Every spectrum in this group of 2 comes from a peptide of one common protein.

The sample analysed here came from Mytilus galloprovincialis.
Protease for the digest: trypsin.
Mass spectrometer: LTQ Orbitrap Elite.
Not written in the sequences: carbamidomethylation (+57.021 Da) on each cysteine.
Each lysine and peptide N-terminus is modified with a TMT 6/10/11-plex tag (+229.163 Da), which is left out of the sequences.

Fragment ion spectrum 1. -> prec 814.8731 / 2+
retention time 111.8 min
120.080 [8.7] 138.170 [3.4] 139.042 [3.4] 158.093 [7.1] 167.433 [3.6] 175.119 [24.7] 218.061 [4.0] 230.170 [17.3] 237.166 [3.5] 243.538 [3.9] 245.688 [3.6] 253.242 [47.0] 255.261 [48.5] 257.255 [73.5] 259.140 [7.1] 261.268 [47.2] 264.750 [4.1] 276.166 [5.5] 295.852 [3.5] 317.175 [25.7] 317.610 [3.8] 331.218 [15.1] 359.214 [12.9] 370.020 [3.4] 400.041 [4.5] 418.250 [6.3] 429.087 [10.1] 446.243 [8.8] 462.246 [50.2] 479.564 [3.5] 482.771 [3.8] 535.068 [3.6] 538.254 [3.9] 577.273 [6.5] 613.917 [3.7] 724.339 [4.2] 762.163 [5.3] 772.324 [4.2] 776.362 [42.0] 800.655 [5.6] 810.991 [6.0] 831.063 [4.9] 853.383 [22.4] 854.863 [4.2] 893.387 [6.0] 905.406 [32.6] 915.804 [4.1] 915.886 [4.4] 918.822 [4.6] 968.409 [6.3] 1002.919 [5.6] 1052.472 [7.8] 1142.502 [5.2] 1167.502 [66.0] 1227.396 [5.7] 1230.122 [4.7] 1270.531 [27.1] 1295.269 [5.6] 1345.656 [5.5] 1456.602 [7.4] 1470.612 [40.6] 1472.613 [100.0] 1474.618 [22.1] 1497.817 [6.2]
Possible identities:
- ESSQDEFDWTR [near certain, 99%]
Peak annotations:
- 120.080: F immonium
- 158.093: y1-NH3
- 175.119: y1
- 230.170: tag ion
- 259.140: y2-NH3
- 276.166: y2
- 331.218: a1
- 359.214: b1
- 418.250: a2
- 446.243: b2
- 462.246: y3
- 577.273: y4
- 724.339: y5
- 776.362: b5
- 853.383: y6
- 905.406: b6
- 968.409: y7
- 1052.472: b7
- 1167.502: b8
- 1270.531: y10

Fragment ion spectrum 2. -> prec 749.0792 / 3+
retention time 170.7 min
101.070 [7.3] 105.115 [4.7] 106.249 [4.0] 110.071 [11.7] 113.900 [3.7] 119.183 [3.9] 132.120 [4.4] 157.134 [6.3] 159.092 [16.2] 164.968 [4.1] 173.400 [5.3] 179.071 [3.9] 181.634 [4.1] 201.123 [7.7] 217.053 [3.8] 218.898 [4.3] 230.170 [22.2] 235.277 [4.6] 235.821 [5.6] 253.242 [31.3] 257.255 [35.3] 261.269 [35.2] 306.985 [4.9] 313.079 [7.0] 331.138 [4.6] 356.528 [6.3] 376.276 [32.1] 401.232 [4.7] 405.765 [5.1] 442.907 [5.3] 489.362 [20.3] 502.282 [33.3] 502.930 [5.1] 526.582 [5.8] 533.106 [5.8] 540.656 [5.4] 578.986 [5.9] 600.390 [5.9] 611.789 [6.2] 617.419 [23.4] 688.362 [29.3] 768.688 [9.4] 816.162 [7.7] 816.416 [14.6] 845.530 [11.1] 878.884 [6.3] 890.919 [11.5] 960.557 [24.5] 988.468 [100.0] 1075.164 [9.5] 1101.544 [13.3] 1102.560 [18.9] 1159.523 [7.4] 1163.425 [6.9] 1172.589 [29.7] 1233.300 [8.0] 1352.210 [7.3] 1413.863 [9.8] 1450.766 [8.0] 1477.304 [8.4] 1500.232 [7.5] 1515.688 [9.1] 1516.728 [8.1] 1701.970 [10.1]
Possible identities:
- GNTWQGDIAIDDIQLK [near certain, 99%]
Peak annotations:
- 101.070: Q immonium
- 159.092: W immonium
- 230.170: tag ion
- 376.276: y1
- 401.232: b2
- 489.362: y2
- 502.282: b3
- 600.390: y3-NH3
- 617.419: y3
- 688.362: b4
- 816.416: b5
- 845.530: y5
- 960.557: y6
- 988.468: b7
- 1101.544: b8
- 1172.589: b9

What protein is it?
Uncharacterized protein (MGAL_10B032120, A0A8B6CYA5).

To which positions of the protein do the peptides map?
GNTWQGDIAIDDIQLK (668-683), ESSQDEFDWTR (708-718).

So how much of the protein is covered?
Residue count: 27 covered of 856 total (3%).